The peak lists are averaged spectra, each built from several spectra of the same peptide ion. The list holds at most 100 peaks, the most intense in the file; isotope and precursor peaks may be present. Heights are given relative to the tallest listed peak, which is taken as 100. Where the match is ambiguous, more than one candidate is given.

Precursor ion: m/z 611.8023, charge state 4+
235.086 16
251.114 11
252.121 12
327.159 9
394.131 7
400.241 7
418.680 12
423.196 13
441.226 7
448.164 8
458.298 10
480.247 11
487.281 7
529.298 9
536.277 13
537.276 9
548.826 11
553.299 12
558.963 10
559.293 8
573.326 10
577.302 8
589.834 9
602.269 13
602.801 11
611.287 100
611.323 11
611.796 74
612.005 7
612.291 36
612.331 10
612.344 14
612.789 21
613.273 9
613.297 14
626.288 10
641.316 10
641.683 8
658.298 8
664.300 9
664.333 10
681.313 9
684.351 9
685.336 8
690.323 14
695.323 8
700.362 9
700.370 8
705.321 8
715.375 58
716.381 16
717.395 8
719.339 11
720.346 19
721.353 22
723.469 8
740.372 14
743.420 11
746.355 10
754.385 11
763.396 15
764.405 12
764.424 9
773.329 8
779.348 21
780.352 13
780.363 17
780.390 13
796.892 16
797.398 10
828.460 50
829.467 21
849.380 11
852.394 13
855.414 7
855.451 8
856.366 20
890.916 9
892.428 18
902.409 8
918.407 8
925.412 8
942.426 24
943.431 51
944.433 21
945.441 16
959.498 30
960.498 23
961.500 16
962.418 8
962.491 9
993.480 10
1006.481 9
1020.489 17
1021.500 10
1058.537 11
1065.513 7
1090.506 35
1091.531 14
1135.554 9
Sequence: HIGDLQGMTLQDAATERPEAYK 0.90
Molecular formula: C104H166N30O36S | Backbone bonds with an ion: 10 of 21
Annotation:
ion	m/z
y6+	763.396
y7+	892.428
y8+	993.480
y10+	1135.554
y13++	746.355
y14++	796.892
y16++	890.916
b4+	423.196
b5+	536.277
b6+	664.333
b7+	721.353
b8+	852.394
y12-NH3++	681.313
precursor++++	611.796
b5+ isotope	537.276
y6+ isotope	764.405
y14++ isotope	797.398

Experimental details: Species sampled: Zea mays. Ion dissociation was performed by CID.